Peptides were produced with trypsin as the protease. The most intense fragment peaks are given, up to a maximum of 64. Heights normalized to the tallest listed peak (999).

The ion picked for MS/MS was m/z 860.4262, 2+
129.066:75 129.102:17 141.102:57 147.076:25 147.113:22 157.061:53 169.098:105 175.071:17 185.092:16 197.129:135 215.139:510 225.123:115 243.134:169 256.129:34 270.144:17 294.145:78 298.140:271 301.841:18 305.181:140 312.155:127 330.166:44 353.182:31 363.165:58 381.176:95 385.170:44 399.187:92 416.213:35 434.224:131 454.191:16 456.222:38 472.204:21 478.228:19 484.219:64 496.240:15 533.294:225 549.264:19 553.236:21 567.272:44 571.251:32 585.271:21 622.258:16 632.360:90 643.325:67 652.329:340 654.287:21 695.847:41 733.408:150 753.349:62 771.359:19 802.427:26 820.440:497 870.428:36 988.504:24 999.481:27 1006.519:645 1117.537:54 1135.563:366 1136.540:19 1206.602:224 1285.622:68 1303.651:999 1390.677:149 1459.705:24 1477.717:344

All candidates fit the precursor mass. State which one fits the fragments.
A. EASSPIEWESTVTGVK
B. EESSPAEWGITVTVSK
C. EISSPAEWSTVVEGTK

Select C (EISSPAEWSTVVEGTK). Count the b and y ions that match: 5 for A, 1 for B and 17 for C.

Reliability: almost certain, 99%
Peak identities: y(1)-H2O (129.102), PA-CO internal (141.102), SS-CO internal (147.076), y(1) (147.113), SS-H2O internal (157.061), PA internal (169.098), SS internal (175.071), SP internal (185.092), a(2) (215.139), b(2)-H2O (225.123), b(2) (243.134), SPA internal (256.129), PAE internal (298.140), y(3) (305.181), b(3)-H2O (312.155), b(3) (330.166), SPAE internal (385.170), b(4)-H2O (399.187), y(4)-H2O (416.213), y(4) (434.224), PAEW internal (484.219), b(5)-H2O (496.240), y(5) (533.294), b(6)-H2O (567.272), PAEWS internal (571.251), y(6) (632.360), y(12)-H2O(2+) (643.325), y(12)(2+) (652.329), y(13)(2+) (695.847), y(7) (733.408), y(8)-H2O (802.427), y(8) (820.440), y(9)-H2O (988.504), y(9) (1006.519), y(10) (1135.563), y(11) (1206.602), y(12) (1303.651), y(13) (1390.677), y(14)-H2O (1459.705), y(14) (1477.717)